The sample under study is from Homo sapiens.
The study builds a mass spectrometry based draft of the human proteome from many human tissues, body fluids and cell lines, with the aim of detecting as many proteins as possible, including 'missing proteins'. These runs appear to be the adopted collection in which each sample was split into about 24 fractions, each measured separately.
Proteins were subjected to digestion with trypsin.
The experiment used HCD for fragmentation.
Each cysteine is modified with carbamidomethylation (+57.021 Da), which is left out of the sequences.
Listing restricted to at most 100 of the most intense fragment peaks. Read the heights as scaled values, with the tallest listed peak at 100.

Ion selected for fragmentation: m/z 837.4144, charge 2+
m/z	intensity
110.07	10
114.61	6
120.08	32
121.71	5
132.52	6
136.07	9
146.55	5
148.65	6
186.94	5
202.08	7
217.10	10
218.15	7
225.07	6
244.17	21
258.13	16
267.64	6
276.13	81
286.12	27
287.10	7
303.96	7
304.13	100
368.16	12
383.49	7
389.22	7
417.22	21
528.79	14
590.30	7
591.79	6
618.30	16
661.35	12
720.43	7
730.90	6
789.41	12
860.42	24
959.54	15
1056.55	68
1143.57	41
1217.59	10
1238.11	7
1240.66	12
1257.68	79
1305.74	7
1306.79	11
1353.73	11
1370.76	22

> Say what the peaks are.
218.15 (y2); 590.30 (y5); 860.42 (y8); 1056.55 (y10); 528.79 (y10 2+); 1143.57 (y11); 304.13 (b2); 417.22 (b3); 618.30 (b5); 286.12 (b2-H2O); 287.10 (b2-NH3); 276.13 (a2); 389.22 (a3); 202.08 (internal NS); 258.13 (internal WA); 120.08 (imm. F)

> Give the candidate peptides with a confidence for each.
(ac)-NFINSPVAQADWAAK, 0.99